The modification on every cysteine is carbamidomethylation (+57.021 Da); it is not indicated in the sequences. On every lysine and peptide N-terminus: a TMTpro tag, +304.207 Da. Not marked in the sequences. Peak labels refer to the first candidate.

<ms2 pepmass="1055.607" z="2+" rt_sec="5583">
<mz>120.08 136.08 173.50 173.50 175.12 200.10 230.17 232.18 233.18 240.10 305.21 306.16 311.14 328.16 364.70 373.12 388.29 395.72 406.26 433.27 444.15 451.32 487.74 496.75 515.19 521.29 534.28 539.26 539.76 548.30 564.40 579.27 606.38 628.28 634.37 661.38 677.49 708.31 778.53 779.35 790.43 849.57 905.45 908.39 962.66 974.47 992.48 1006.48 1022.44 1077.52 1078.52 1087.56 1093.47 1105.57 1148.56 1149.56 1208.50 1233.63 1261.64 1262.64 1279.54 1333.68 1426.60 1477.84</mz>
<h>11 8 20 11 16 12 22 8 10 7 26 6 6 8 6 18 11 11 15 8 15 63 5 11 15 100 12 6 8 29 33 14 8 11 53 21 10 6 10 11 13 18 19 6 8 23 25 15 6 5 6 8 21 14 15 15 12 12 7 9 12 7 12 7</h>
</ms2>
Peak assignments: 305.21 [tag ion]; 373.12 [internal PCD]; 406.26 [b1]; 444.15 [internal PCDA]; 451.32 [y1]; 515.19 [internal PCDAA]; 521.29 [b2]; 564.40 [y2]; 606.38 [a3]; 628.28 [internal PCDAAI]; 634.37 [b3]; 677.49 [y3]; 778.53 [y4]; 849.57 [y5]; 962.66 [y6]; 1006.48 [b6]; 1077.52 [b7]; 1078.52 [b7 iso1]; 1148.56 [b8]; 1149.56 [b8 iso1]; 1261.64 [b9]; 1262.64 [b9 iso1]
Top candidate: TDLPCDAAIATILK
Confidence: 99%
Alternative assignments: none
Modified residues: only the fixed ones; Elemental formula: C81[13C]14H162N18[15N]4O28S; Monoisotopic mass: 2109.2001 Da; Intensity explained: 49%; Bond coverage: 11 of 13; Neutral mass: 2109.199 Da; Order taken from the database: P4-D6

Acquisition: organism=Rattus norvegicus. Recorded for this sample: material: whole brain. The digesting enzyme was trypsin. Instrument used: Orbitrap Fusion. Fragmentation used: HCD.